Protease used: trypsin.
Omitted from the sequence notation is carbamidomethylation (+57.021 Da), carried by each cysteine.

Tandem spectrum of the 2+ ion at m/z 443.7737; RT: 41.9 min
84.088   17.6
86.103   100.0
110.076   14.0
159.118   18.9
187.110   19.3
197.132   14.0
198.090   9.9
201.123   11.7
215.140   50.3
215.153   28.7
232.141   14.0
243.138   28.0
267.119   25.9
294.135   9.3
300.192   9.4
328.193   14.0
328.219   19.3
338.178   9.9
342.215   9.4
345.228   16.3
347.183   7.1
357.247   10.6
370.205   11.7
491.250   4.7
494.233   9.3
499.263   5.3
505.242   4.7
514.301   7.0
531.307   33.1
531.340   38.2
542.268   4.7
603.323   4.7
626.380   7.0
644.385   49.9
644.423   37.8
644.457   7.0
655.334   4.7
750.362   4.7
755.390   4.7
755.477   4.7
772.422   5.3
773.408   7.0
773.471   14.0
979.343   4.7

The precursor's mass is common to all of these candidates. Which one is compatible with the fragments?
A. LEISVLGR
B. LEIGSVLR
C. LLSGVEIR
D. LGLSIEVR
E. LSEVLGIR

Option: A; peptide: LEISVLGR. Ion matches (b and y): 6 for A, 4 for B, 1 for C, 2 for D and 3 for E.

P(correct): 99%
Assignments:
215.140: a2
232.141: y2
243.138: b2
328.193: y3-NH3
328.219: a3
345.228: y3
514.301: y5-NH3
531.340: y5
644.423: y6
755.477: y7-H2O
773.471: y7